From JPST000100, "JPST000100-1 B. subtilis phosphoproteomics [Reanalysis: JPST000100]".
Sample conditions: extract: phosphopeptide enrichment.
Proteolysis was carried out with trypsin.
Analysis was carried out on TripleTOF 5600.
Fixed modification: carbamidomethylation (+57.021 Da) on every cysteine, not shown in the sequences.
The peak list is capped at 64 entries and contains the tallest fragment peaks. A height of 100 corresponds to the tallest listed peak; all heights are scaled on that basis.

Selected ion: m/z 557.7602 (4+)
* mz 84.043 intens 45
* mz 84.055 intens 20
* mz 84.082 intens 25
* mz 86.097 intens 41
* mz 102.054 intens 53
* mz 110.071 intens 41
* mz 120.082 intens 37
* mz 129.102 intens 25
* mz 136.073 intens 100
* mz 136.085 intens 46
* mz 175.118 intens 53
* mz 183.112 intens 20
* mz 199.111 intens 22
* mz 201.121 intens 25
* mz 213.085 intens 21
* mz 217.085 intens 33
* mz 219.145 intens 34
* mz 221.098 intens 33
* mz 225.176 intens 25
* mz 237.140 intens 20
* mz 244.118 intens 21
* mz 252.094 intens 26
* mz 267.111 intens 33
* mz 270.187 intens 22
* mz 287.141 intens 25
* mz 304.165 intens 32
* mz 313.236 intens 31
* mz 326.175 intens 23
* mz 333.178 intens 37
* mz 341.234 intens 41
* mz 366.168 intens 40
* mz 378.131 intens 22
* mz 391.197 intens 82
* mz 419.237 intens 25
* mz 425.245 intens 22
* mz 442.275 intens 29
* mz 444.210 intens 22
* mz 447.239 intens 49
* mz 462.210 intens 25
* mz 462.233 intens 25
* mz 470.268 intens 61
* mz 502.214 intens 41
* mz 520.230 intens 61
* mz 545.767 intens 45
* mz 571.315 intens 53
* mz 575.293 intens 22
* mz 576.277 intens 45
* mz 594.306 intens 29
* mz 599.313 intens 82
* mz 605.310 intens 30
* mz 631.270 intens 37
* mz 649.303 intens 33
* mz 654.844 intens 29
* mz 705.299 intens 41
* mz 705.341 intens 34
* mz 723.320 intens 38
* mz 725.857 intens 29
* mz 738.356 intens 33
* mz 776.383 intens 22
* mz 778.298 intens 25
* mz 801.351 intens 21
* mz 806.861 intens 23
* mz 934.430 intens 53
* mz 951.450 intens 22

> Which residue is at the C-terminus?
That is arginine (R).

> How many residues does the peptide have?
The peptide is 18 residues long.

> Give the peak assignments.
{"y1+ +R": 175.12, "y2+ +E": 304.17, "y3+ +S": 391.20, "y4+ +E": 520.23, "b3+ +RLA": 341.23, "b4+ +E": 470.27, "b5+ +E": 599.31, "b8+ +YGD": 934.43, "b9++ +R": 545.77, "b12++ +FVN": 725.86, "y5-H2O+": 631.27, "y13-NH3++": 806.86, "a3+": 313.24, "a4+": 442.28, "a5+": 571.32, "imm E-H2O": 84.04, "imm L/I": 86.10, "imm E": 102.05, "imm F": 120.08}

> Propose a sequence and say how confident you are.
- RLAEEYGDRFVNEEESER [confident]